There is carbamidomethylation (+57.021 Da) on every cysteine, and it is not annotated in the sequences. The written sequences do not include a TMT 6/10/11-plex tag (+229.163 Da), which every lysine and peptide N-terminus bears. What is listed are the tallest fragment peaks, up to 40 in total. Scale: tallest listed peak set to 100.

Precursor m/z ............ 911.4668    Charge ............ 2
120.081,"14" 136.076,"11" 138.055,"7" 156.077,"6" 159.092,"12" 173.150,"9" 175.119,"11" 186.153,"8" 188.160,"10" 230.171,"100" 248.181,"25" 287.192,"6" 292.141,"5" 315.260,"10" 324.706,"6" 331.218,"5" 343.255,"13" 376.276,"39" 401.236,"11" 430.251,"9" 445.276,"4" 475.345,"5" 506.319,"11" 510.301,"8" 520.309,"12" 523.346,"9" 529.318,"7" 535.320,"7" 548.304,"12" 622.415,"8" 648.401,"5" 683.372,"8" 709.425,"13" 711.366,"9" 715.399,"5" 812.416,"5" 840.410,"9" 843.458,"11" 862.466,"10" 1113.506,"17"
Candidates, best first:
1. GNFYEASDWFK (99%)
Mods: only the fixed ones | Explained intensity: 60% | Backbone bonds with an ion: 8 of 10 | From protein: RNA polymerase-associated protein CTR9 homolog (Ctr9, Q62018) | Organism: Mus musculus | Order taken from the database: A6-D8
Peak identities: 230.171 -> whole tag | 376.276 -> y1 | 1113.506 -> b8 | 120.081 -> Imm-F | 709.425 -> y3 | 548.304 -> b3 | 159.092 -> Imm-W | 520.309 -> a3 | 401.236 -> b2 | 136.076 -> Imm-Y | 506.319 -> y2-17 | 840.410 -> b5 | 523.346 -> y2 | 711.366 -> b4 | 683.372 -> a4 | 287.192 -> b1 | 812.416 -> a5

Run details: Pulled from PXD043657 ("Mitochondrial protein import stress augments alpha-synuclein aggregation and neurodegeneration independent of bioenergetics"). Taxonomy: Mus musculus. Conditions of this sample: material: spinal cord, Triton X-100 insoluble fraction; extract: 0.5% Triton X-100 insoluble fraction. Cleavage enzyme: trypsin. What were the spectra measured on? Orbitrap Fusion Lumos.